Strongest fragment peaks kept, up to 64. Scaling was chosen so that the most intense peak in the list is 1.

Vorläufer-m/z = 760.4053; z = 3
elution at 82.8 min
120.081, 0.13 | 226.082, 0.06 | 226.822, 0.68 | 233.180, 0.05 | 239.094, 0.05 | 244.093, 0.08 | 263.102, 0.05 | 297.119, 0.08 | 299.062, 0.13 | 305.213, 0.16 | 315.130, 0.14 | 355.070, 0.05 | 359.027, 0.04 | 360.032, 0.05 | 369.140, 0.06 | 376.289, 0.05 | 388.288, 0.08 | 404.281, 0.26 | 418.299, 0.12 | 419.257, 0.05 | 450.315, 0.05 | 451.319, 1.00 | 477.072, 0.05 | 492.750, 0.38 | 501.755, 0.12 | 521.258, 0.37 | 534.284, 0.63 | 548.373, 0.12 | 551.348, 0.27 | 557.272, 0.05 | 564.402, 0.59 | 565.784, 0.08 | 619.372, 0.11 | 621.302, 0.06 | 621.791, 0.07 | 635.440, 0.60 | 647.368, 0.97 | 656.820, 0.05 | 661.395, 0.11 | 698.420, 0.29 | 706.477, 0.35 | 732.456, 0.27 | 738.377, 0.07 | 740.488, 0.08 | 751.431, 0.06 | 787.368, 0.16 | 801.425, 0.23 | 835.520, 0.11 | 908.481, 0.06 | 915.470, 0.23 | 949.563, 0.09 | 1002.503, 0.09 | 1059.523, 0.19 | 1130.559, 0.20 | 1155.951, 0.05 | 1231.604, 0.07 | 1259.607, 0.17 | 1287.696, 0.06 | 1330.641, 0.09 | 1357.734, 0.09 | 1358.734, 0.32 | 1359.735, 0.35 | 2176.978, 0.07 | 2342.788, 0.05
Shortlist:
- [TMTpro]-VFFCNSGAEANEAALK[TMTpro] (prob. 99%)
Formula: C89[13C]14H161N21[15N]4O30S | Mass error: +1.2 ppm | Intensity explained: 47% | Bond coverage: 15 of 15 | Observed mass: 2278.194 Da | Order not shown by the fragments: none
Fragment ions: [(451.32, "y1"), (564.40, "y2"), (635.44, "y3"), (706.48, "y4"), (835.52, "y5"), (949.56, "y6"), (404.28, "b1"), (551.35, "b2"), (698.42, "b3"), (801.43, "b4"), (915.47, "b5"), (1002.50, "b6"), (1059.52, "b7"), (1130.56, "b8"), (1259.61, "b9"), (1330.64, "b10"), (376.29, "a1"), (1231.60, "a9"), (226.08, "int. NE-H2O"), (244.09, "int. NE"), (297.12, "int. EAN-H2O"), (315.13, "int. EAN"), (120.08, "imm. F"), (305.21, "tag ion")]

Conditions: The protease used was trypsin. Acquisition was done on Orbitrap Fusion Lumos.